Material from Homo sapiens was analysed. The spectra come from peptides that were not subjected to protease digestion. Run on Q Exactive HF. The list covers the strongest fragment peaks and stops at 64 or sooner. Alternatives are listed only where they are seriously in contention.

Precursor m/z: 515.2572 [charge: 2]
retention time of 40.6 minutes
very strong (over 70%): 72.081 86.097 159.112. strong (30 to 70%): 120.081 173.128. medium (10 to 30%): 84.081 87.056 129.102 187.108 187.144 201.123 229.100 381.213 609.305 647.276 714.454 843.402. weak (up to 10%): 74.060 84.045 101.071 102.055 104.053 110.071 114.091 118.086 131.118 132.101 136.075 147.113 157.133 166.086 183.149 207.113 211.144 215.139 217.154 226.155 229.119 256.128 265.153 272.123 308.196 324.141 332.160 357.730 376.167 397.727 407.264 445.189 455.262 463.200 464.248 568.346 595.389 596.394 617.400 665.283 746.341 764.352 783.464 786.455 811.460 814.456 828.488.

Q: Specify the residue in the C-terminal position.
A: K, lysine.

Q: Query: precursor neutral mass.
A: 1028.500 Da, calculated as (m/z − 1.00728) × 2.

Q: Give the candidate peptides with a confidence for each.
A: SVSFPMFSK
Conf.: 90%

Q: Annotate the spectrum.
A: 72.081 V immonium | 159.112 a2 | 120.081 F immonium | 609.305 y5 | 187.108 b2 | 129.102 y1-H2O | 84.081 K-NH3 immonium | 381.213 y3 | 843.402 y7 | 147.113 y1 | 376.167 FPM internal | 256.128 b3-H2O | 463.200 SFPM internal | 104.053 M immonium | 332.160 SFP internal

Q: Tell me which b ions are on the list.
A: b2.

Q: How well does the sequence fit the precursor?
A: theoretical_mz=515.2573; error=-0.2 ppm.

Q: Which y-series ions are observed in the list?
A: y1, y3, y5 and y7.

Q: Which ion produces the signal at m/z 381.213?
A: mz=381.213; ion=y3; description=the last 3 residues (FSK), charge 1+